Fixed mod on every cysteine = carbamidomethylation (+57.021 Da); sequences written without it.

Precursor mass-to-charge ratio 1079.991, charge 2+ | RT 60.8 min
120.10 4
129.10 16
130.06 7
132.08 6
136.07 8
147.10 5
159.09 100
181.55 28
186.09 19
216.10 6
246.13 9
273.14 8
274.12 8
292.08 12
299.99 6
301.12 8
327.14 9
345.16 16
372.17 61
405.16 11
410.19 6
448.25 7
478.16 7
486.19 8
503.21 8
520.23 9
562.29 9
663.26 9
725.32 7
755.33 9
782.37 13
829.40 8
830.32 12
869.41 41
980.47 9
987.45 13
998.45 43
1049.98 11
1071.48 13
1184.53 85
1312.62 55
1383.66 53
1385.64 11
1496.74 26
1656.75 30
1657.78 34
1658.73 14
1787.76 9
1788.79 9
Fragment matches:
ion	m/z
y_4	448.25
y_5	562.29
y_7	782.37
y_8	869.41
y_9	998.45
y_10	1184.53
y_11	1312.62
y_12	1383.66
y_13	1496.74
y_14	1656.75
y_16^2	987.45
b_2	186.09
b_3	372.17
b_4	503.21
b_7-NH3	830.32
p-NH3^2	1071.48
internal-NT	216.10
internal-MC	292.08
internal-CLA	345.16
internal-MCL	405.16
Imm-Y	136.07
Imm-W	159.09
Call: ANWMCLAKWESGYNTRAT (0.99)
Elemental formula: C94H139N27O28S2
Matched intensity: 70%
Bonds covered: 12 of 17
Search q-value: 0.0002
Protein match: Lysozyme C (LYZ, P61626)
Species: Homo sapiens
Precursor neutral mass: 2157.967 Da

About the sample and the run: The sample was sourced from Homo sapiens. Conditions of this sample: material: tear fluid; extract: endogenous peptides (10 kDa filtrate). Which protease was used? None; the peptides were measured undigested. Acquisition details: instrument Orbitrap Eclipse, fragmentation HCD.